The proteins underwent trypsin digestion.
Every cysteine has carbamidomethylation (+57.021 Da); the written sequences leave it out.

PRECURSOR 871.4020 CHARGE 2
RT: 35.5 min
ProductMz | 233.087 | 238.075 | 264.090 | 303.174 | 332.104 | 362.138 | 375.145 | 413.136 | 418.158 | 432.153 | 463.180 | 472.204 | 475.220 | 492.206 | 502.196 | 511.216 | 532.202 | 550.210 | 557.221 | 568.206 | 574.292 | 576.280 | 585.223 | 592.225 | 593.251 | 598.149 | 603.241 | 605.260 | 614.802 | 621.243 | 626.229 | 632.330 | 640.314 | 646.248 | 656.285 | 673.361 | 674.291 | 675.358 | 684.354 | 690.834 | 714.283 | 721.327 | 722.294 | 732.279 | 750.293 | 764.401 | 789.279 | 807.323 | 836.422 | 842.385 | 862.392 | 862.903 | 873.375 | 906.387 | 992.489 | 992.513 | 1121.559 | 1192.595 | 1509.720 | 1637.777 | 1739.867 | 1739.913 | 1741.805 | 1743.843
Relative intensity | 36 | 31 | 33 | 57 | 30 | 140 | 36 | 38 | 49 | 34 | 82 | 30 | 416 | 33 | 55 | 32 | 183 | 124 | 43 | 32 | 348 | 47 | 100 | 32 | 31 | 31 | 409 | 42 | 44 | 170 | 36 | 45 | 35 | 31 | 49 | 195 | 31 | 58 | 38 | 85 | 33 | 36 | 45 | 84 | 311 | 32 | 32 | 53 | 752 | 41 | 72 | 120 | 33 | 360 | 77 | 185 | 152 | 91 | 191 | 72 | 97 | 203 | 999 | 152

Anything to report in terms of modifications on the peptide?
No modifications to list.

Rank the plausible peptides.
TMETSAEGVYVVGDGAR (prob. 99%)

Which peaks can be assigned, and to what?
1741.805 precursor, 836.422 y8, 475.220 y5, 603.241 b6-H2O, 906.387 b9, 574.292 y6, 750.293 b7, 673.361 y7, 1509.720 y15, 992.513 y10, 532.202 b5-H2O, 621.243 b6, 1121.559 y11, 362.138 b3, 550.210 b5, 862.903 precursor-NH3^2, 1192.595 y12, 690.834 y14^2, 732.279 b7-H2O, 463.180 b4, 862.392 precursor-H2O^2, 303.174 y3, 807.323 b8, 640.314 y13^2

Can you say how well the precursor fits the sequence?
We calculate m/z 871.4067, so the error is -5.4 ppm.

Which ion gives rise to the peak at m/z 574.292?
Identity of m/z 574.292: y6 - the last 6 residues (VGDGAR), charge 1+.

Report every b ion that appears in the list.
b3, b4, b5, b6, b7, b8 and b9.